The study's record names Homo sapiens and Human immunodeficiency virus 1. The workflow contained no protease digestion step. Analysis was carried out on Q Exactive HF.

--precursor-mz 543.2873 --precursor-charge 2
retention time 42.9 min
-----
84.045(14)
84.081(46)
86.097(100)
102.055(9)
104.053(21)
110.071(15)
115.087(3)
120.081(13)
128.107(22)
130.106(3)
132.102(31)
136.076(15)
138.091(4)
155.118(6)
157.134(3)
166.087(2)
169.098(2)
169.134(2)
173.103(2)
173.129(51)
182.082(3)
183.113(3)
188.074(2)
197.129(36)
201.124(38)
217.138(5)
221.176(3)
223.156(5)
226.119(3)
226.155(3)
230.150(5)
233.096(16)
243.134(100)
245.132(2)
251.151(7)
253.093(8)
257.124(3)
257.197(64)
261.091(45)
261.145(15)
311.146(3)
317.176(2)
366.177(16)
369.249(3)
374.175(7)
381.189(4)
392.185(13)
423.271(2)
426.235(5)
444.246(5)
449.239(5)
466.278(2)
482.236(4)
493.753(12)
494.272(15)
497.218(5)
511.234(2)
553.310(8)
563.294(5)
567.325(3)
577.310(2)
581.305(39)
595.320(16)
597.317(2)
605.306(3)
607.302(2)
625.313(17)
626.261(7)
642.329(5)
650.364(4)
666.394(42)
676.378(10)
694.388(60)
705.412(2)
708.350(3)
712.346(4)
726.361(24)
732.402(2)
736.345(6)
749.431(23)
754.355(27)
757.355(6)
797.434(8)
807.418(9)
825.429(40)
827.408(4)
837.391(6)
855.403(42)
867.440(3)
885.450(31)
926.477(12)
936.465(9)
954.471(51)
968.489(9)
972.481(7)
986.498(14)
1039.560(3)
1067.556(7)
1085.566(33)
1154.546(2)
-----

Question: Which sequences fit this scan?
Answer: VTKDHIMEI
Conf.: firm, 99%

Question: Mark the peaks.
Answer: immonium L/I at 86.097, y2-18 at 243.134, b6 at 694.388, a2 at 173.129, b8 at 954.471, immonium K-17 at 84.081, ME internal at 261.091, a6 at 666.394, b7 at 825.429, b5 at 581.305, b2 at 201.124, precursor at 1085.566, y1 at 132.102, y7 at 885.450, immonium M at 104.053, ME-28 internal at 233.096, DHI internal at 366.177, immonium H at 110.071, KDHI internal at 494.272, y2 at 261.145, immonium E-18 at 84.045, y8 at 986.498, y3 at 392.185, y8^2 at 493.753, a8 at 926.477, b6-18 at 676.378, b7-18 at 807.418, b8-18 at 936.465, immonium E at 102.055, y8-18 at 968.489, a5 at 553.310, DH internal at 253.093, a7 at 797.434, HI internal at 251.151, y3-18 at 374.175, y6 at 757.355, TK internal at 230.150, HI-28 internal at 223.156, y5 at 642.329, DHIM internal at 497.218, b5-18 at 563.294, b4 at 444.246, IM-28 internal at 217.138, b4-18 at 426.235, KDH internal at 381.189, TKDH internal at 482.236, y7-18 at 867.440, b2-18 at 183.113, HIME internal at 511.234, IM internal at 245.132

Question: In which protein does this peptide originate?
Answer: RNA-binding protein with serine-rich domain 1 (RNPS1, Q15287, Homo sapiens), residues 172 to 180.

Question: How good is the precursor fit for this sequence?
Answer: With a calculated m/z of 543.2866, the error comes to +1.3 ppm.